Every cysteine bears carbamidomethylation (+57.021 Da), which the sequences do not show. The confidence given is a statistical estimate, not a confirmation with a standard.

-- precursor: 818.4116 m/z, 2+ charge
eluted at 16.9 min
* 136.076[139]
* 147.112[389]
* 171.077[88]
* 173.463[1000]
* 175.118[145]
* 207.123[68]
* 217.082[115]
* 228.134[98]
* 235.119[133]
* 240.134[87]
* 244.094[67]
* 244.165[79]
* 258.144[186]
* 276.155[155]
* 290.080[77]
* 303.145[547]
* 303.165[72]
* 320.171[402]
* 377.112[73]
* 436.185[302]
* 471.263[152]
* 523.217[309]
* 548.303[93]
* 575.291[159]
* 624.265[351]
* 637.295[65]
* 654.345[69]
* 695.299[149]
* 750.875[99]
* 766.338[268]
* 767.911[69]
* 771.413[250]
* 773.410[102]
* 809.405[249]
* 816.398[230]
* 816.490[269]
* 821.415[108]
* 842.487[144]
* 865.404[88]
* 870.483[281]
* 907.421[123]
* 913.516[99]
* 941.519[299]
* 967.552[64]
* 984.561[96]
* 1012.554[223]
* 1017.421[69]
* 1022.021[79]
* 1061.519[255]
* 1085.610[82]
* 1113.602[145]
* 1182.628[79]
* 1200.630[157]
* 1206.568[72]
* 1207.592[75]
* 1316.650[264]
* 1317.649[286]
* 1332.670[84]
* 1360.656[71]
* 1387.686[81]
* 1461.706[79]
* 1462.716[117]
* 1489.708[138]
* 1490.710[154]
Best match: YRPSAPVVAATSCEK 99%
Molecular formula: C70H114N20O23S
Calculated mass: 1634.8086 Da
Mass error: +0.0 ppm
Intensity explained: 67%
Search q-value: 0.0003
Observed mass: 1634.809 Da
Order not fixed by the main ion series: Y1-R2, P3-A5, P6-V7
Matched peaks:
- 136.076: imm Y
- 147.112: y1
- 258.144: y2-H2O
- 276.155: y2
- 290.080: CE internal
- 303.145: b2-NH3
- 320.171: b2
- 377.112: SCE internal
- 436.185: y3
- 471.263: b9++
- 523.217: y4
- 548.303: b11-H2O++
- 575.291: b5
- 624.265: y5
- 695.299: y6
- 766.338: y7
- 771.413: b7
- 809.405: precursor-H2O++
- 842.487: a8
- 865.404: y8
- 870.483: b8
- 941.519: b9
- 984.561: a10
- 1012.554: b10
- 1061.519: y10
- 1085.610: a11
- 1113.602: b11
- 1182.628: b12-H2O
- 1200.630: b12
- 1316.650: y13
- 1317.649: y13 M+1
- 1332.670: a13
- 1360.656: b13
- 1461.706: a14
- 1462.716: a14 M+1
- 1489.708: b14
- 1490.710: b14 M+1

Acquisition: Sample conditions: organism: mouse gut microbiome with Escherichia coli spike-in; material: feces peptides spiked with E. coli peptides; treatment: 13C-labeled E. coli peptide spike-in; dose: 2 atom% 13C. enzyme=trypsin. Spectra from Orbitrap Fusion, fragmentation method HCD.